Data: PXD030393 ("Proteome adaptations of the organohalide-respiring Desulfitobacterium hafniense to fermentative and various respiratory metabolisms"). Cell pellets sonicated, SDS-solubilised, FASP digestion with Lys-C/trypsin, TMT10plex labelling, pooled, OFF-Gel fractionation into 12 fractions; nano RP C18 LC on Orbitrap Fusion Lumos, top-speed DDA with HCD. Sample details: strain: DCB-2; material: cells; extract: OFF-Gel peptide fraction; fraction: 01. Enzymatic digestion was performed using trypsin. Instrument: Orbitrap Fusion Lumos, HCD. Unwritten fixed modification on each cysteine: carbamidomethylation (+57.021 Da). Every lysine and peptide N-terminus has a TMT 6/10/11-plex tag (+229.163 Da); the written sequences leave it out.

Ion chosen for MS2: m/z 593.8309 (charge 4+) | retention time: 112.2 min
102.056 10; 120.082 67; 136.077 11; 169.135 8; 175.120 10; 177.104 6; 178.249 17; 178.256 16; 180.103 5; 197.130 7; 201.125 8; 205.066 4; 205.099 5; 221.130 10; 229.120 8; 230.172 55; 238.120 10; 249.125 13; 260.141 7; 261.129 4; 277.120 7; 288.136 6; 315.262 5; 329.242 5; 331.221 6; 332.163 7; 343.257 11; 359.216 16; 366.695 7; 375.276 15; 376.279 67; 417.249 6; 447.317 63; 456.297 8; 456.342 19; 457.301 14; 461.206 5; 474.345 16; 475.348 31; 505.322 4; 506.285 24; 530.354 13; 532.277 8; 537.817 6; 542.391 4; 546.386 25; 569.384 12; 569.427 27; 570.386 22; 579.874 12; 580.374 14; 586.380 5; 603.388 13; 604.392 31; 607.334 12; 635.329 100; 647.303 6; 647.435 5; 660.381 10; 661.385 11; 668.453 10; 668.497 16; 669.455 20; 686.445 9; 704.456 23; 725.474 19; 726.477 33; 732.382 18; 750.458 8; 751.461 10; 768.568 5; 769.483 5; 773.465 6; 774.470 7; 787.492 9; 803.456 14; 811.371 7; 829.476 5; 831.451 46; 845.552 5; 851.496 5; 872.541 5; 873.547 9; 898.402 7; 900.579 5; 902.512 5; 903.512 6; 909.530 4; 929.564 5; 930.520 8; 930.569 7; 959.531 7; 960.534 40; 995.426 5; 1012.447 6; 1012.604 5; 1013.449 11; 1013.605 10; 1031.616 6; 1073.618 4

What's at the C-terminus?
Lysine, K.

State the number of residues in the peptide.
A total of 17 residues.

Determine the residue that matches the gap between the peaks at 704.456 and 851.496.
The residue mass of methionine (M) with oxidation is 147.035, which matches the gap of 147.040.

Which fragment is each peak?
376.279 y1, 447.317 y2, 546.386 y3, 647.435 y4, 704.456 y5, 851.496 y6, 359.216 b1, 506.285 b2, 635.329 b3, 732.382 b4, 831.451 b5, 930.520 b6, 686.445 y5-H2O, 787.492 y6-CH4SO, 417.249 y6-H2O^2, 900.579 y7-CH4SO, 331.221 a1, 607.334 a3, 803.456 a5, 102.056 imm. E, 120.082 imm. F, 230.172 tag ion

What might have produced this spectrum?
* EFEPVVETTFLM[Oxidation]GTVAK [0.99]